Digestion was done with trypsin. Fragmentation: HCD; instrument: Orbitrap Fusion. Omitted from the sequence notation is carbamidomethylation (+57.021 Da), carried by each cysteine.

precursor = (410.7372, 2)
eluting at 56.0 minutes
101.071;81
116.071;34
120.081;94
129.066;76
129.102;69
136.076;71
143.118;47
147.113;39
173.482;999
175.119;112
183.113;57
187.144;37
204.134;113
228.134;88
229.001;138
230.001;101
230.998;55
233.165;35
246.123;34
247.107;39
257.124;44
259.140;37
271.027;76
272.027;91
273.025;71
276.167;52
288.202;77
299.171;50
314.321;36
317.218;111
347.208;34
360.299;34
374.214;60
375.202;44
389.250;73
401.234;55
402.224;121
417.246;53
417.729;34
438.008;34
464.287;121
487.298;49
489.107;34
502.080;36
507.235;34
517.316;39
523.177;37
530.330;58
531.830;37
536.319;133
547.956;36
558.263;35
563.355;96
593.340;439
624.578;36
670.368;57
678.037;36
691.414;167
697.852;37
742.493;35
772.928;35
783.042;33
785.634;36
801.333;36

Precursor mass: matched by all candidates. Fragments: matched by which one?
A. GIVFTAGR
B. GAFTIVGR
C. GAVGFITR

Option C, GAVGFITR.

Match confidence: firm, 99%
Assignments:
593.340 → y5
536.319 → y4
402.224 → prec-NH3^2
175.119 → y1
120.081 → Imm-F
228.134 → b3
101.071 → a2
129.066 → b2
389.250 → y3
417.246 → int VGFI
276.167 → y2
375.202 → int AVGF
259.140 → y2-NH3